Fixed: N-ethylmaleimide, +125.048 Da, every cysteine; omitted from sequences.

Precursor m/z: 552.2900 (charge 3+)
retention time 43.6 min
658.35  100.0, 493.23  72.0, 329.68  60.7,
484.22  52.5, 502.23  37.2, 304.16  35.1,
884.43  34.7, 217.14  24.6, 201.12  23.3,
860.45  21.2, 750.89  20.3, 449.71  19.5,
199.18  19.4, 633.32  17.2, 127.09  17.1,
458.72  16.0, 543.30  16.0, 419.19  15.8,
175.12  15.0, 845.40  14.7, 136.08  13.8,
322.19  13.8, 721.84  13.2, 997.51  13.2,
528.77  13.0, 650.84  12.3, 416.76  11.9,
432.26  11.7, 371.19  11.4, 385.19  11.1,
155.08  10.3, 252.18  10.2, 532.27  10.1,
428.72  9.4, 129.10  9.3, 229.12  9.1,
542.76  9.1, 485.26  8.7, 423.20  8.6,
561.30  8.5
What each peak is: 175.12 [y1], 304.16 [y2], 432.26 [y3], 561.30 [y4], 658.35 [y5], 329.68 [y5^2+], 650.84 [y11^2+], 750.89 [y13^2+], 155.08 [b2], 884.43 [b9], 997.51 [b10], 127.09 [a2], 201.12 [internal SL], 136.08 [imm. Y]
Leading candidate: GPSLGHTAYIPEKER [99%]
Modified residues: none; Elemental formula: C73H115N21O23; Monoisotopic mass: 1653.8475 Da; Mass error: +0.4 ppm; Intensity explained: 44%; Cleavages seen: 8 of 14; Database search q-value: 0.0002; Organism: Drosophila melanogaster; Order not shown by the fragments: G1-P2, S3-L4, G5-Y9

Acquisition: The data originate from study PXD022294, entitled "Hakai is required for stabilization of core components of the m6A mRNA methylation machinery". The sample is from Drosophila melanogaster. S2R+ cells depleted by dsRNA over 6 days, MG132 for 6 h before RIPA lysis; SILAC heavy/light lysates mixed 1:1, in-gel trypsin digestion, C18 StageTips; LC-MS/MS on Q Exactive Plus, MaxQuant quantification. Recorded for this sample: strain: S2R+; material: cells; silac mix: Hakai knockdown (heavy) vs lacZ control knockdown (light), forward. The digest was prepared with trypsin. Data were collected with HCD fragmentation on Q Exactive Plus.